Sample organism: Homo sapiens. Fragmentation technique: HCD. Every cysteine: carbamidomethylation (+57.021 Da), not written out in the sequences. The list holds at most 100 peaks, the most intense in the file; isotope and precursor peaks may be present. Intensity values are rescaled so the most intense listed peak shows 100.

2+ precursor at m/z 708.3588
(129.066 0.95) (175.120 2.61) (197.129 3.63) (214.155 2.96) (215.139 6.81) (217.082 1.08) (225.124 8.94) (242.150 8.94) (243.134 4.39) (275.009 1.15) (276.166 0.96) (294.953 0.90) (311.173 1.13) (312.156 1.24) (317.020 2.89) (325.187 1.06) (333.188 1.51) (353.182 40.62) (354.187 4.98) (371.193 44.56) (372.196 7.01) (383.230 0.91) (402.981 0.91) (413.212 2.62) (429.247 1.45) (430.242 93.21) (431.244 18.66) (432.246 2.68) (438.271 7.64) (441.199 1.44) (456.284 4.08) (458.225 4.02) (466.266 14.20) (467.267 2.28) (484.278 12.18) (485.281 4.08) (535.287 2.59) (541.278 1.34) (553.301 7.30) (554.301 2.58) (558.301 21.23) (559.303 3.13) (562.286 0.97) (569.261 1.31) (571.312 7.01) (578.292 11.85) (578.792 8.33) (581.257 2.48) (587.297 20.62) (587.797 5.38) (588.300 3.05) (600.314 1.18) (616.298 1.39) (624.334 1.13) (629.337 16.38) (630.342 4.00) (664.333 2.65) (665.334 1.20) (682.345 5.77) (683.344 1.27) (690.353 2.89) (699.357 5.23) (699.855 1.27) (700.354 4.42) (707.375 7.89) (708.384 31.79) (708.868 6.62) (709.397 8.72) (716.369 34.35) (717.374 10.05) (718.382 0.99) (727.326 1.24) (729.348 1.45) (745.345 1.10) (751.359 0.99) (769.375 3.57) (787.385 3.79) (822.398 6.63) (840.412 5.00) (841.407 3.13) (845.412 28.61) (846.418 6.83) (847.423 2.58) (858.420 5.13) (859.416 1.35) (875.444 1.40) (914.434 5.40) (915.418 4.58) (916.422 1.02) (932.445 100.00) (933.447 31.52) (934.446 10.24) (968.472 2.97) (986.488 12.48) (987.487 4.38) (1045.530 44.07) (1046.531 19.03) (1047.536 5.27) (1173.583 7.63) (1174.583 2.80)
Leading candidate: ELQISESAQPGTR, probability 99%
Formula: C58H98N18O23
Calculated mass: 1414.7052 Da
Precursor error: -1.5 ppm
Share of listed intensity explained: 87%
Bond coverage: 11 of 12
Neutral mass: 1414.703 Da
Order taken from the database: E1-L2
Fragment ions: y1 175.120; internal LQ-CO 214.155; a2 215.139; internal SE 217.082; b2-H2O 225.124; internal LQ 242.150; b2 243.134; y2 276.166; y3 333.188; b3-H2O 353.182; b3-H2O isotope 354.187; b3 371.193; b3 isotope 372.196; y4-NH3 413.212; y4 430.242; y4 isotope 431.244; y4 2nd isotope 432.246; a4 456.284; internal QISE 458.225; b4-H2O 466.266; b4-H2O isotope 467.267; b4 484.278; b4 isotope 485.281; y5-NH3 541.278; b5-H2O 553.301; b5-H2O isotope 554.301; y5 558.301; y5 isotope 559.303; b5 571.312; y11-H2O^2 578.292; y11-H2O^2 isotope 578.792; y11^2 587.297; y11^2 isotope 587.797; y11^2 2nd isotope 588.300; y6 629.337; y6 isotope 630.342; b6-H2O 682.345; b6-H2O isotope 683.344; precursor-H2O^2 699.357; precursor-H2O^2 isotope 699.855; y7 716.369; y7 isotope 717.374; y7 2nd isotope 718.382; b7-H2O 769.375; b7 787.385; b8-H2O 840.412; y8 845.412; y8 isotope 846.418; y8 2nd isotope 847.423; b8 858.420; y9-H2O 914.434; y9-NH3 915.418; y9-NH3 isotope 916.422; y9 932.445; y9 isotope 933.447; y9 2nd isotope 934.446; b9-H2O 968.472; b9 986.488; b9 isotope 987.487; y10 1045.530; y10 isotope 1046.531; y10 2nd isotope 1047.536; y11 1173.583; y11 isotope 1174.583